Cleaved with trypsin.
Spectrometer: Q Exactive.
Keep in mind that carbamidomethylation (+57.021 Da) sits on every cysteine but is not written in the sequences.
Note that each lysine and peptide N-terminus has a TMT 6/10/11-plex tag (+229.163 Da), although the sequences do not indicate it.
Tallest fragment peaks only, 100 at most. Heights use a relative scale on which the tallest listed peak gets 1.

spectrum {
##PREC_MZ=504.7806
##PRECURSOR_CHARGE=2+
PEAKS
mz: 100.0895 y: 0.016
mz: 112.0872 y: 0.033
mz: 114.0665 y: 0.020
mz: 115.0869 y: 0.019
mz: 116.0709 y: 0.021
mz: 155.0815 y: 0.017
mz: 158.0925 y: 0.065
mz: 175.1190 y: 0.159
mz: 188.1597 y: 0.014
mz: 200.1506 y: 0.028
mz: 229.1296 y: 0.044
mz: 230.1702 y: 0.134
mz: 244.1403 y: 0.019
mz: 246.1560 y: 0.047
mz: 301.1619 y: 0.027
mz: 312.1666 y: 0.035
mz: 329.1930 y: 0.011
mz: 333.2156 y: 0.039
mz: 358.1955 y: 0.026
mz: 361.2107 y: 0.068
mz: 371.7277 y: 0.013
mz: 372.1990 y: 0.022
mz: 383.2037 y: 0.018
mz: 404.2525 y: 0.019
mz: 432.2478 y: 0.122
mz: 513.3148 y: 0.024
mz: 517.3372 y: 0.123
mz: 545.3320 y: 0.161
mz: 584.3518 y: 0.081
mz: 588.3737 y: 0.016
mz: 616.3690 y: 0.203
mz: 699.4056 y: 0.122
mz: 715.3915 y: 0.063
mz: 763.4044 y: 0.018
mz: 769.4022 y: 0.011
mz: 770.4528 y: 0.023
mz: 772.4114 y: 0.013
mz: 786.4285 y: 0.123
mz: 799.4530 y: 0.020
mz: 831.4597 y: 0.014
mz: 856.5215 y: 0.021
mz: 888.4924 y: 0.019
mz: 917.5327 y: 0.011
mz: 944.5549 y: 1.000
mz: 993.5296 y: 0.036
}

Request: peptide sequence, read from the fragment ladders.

The neutral mass of the precursor (m/z 504.7806, 2+) is 1007.547 Da.

Reading the b ions from the N-terminus, with a proton (1.007) as the start:
b1 361.2107: +360.2034 = M with the terminal +229.16
b2 432.2478: +71.0371 = A
b3 545.3320: +113.0842 = L/I
b4 616.3690: +71.0370 = A
b5 763.4044: +147.0354 = M(+15.99)
End of the b ladder to MH+ - H2O: 227.14 = perhaps A + R, or L/I + N, or Q + V (order unknown)

Combined: MALAM(ox){227.14}. These steps give only the mass of each gap. Read L as L or I.

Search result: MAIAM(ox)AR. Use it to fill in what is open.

227.14 Da is AR, whose residues add up to 227.138.
The whole peptide comes to 1007.546 Da, against 1007.547 measured.

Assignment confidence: almost certain
Fragment matches: imm R-NH3 112.0872, y1-NH3 158.0925, y1 175.1190, y2-NH3 229.1296, whole tag 230.1702, y2 246.1560, y3-CH4SO 329.1930, a1 333.2156, b1 361.2107, a2 404.2525, b2 432.2478, y5-CH4SO 513.3148, a3 517.3372, b3 545.3320, y6-CH4SO 584.3518, a4 588.3737, b4 616.3690, b5-CH4SO 699.4056, b5 763.4044